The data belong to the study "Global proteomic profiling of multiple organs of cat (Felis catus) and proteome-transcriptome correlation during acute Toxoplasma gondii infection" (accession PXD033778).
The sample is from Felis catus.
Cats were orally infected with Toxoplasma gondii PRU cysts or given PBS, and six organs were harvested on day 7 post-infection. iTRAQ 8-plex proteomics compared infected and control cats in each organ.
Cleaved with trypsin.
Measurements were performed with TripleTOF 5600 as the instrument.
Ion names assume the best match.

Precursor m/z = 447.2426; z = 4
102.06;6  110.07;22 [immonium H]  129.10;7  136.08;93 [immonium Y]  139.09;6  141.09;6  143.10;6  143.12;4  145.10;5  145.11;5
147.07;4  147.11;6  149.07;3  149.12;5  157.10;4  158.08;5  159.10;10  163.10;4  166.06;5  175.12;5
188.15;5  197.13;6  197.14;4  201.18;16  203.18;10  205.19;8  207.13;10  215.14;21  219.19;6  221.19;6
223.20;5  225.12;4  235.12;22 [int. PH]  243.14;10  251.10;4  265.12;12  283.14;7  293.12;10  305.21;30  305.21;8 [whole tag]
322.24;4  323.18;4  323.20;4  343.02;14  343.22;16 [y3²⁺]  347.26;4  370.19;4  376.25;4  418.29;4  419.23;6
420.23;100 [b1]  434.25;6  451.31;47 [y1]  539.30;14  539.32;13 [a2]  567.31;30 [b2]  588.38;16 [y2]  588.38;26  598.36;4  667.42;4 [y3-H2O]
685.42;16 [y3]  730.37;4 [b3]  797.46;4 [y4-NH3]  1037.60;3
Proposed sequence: (itraq8)-DFYELEPHK(itraq8) (99%)
Calculated monoisotopic mass: 1784.9559 Da; Cleavages seen: 6 of 8; Neutral mass: 1784.941 Da; Stretches of unproven order: E4-E6